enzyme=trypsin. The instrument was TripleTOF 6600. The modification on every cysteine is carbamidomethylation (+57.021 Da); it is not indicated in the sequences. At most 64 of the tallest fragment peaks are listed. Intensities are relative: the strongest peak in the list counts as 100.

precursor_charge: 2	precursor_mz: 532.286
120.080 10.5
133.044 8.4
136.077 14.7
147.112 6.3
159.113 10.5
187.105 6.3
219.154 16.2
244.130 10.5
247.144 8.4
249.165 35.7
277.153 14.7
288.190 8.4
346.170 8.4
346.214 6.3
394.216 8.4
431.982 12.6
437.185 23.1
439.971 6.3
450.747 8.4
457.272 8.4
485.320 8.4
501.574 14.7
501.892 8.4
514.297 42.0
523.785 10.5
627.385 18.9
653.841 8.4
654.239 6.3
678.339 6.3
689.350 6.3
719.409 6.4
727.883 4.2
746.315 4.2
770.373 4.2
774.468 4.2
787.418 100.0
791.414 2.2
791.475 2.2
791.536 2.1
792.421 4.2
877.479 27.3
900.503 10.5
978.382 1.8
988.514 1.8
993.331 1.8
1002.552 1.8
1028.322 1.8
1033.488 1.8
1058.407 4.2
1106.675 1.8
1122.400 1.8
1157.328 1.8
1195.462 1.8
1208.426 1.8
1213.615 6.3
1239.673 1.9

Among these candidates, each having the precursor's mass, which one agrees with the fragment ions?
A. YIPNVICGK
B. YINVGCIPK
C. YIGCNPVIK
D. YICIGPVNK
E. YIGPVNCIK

The answer is D. The b and y ions that match come to 6 for A, 6 for B, 6 for C, 10 for D and 6 for E.

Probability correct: 99%
Assignments:
mz,ion
133.044,imm C(cam)
136.077,imm Y
147.112,y1
244.130,y2-NH3
277.153,b2
394.216,y7^2
437.185,b3
450.747,y8^2
457.272,y4
514.297,y5
627.385,y6
770.373,y7-NH3
787.418,y7
900.503,y8